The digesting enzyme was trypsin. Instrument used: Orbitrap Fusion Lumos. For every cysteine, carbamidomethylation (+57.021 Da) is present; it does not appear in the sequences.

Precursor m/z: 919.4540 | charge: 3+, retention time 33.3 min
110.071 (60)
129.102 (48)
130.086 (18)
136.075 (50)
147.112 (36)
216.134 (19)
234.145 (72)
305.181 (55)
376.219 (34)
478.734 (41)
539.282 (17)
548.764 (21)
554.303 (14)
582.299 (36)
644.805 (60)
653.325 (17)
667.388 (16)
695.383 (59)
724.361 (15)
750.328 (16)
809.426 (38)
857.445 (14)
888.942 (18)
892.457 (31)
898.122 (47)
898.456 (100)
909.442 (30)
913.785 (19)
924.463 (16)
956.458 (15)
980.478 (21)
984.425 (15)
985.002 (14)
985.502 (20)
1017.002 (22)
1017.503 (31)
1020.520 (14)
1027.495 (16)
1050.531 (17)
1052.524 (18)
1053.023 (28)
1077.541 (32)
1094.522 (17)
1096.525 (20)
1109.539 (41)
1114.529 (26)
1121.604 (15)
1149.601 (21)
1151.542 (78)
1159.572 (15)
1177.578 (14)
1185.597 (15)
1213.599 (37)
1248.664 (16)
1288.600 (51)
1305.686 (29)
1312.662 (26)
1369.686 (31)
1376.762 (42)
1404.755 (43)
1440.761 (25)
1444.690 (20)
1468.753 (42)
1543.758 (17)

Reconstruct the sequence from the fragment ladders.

The precursor, m/z 919.4540 with charge state 3+, has neutral mass 2755.340 Da.

y series, read from the C-terminus, beginning at water plus a proton (19.018):
y1 147.112: +128.094 = K
y2 234.145: +87.033 = S
y3 305.181: +71.036 = A
y4 376.219: +71.038 = A
y5 539.282: +163.063 = Y
y6 653.325: +114.043 = N
y7 724.361: +71.036 = A
y9 909.442: +185.081 = perhaps A + N, or G + Q (order unknown)
y10 980.478: +71.036 = A
y11 1094.522: +114.044 = N
y12 1151.542: +57.020 = G
y13 1288.600: +137.058 = H
y? 1444.690: +156.090 = perhaps R, or G + V (order unknown)
y? 1543.758: +99.068 = V
Mass difference, last y ion to MH+: 1212.59 = an unassigned stretch

Reading from the N-terminal end, the b series starts at a proton (1.007):
b? 582.299: +581.292 = an unassigned stretch
b? 695.383: +113.084 = L/I
b? 809.426: +114.043 = N
b? 956.458: +147.032 = M(+15.99)
b? 1027.495: +71.037 = A
b? 1114.529: +87.034 = S
b? 1213.599: +99.070 = V
b? 1312.662: +99.063 = V
b? 1369.686: +57.024 = G
b? 1468.753: +99.067 = V

So far the sequence reads <gap 581.292>LNM[Oxidation]ASVVGVHGNA<gap 185.081>ANYAASK, with masses in place of the unread parts. L stands for leucine or isoleucine, which have the same mass.

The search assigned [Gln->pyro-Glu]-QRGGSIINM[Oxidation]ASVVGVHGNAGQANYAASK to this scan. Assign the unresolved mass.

The gap of 581.292 is [Gln->pyro-Glu]-QRGGSI, calculated 581.292.
The gap of 185.081 is GQ, calculated 185.080.
Whole peptide: calculated 2755.346 Da, measured 2755.340.

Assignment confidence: very high
Peak labels: [(110.071, "immonium H"), (129.102, "y(1)-H2O"), (130.086, "y(1)-NH3"), (136.075, "immonium Y"), (147.112, "y(1)"), (216.134, "y(2)-H2O"), (234.145, "y(2)"), (305.181, "y(3)"), (376.219, "y(4)"), (478.734, "b(9)^2+"), (539.282, "y(5)"), (548.764, "b(11)-H2O^2+"), (554.303, "a(6)"), (582.299, "b(6)"), (644.805, "y(13)^2+"), (653.325, "y(6)"), (667.388, "a(7)"), (695.383, "b(7)"), (724.361, "y(7)"), (809.426, "b(8)"), (888.942, "b(18)^2+"), (892.457, "b(9)-CH4SO"), (898.122, "precursor-CH4SO^3+"), (898.456, "precursor-CH4SO^3+ iso1"), (909.442, "y(9)"), (913.785, "precursor-NH3^3+"), (924.463, "b(19)^2+"), (956.458, "b(9)"), (980.478, "y(10)"), (1017.002, "b(21)^2+"), (1017.503, "b(21)^2+ iso1"), (1027.495, "b(10)"), (1050.531, "b(11)-CH4SO"), (1052.524, "b(22)^2+"), (1053.023, "b(22)^2+ iso1"), (1094.522, "y(11)"), (1096.525, "b(11)-H2O"), (1109.539, "b(23)^2+"), (1114.529, "b(11)"), (1149.601, "b(12)-CH4SO"), (1151.542, "y(12)"), (1185.597, "a(12)"), (1213.599, "b(12)"), (1248.664, "b(13)-CH4SO"), (1288.600, "y(13)"), (1305.686, "b(14)-CH4SO"), (1312.662, "b(13)"), (1369.686, "b(14)"), (1404.755, "b(15)-CH4SO"), (1440.761, "a(15)"), (1444.690, "y(15)"), (1468.753, "b(15)"), (1543.758, "y(16)")]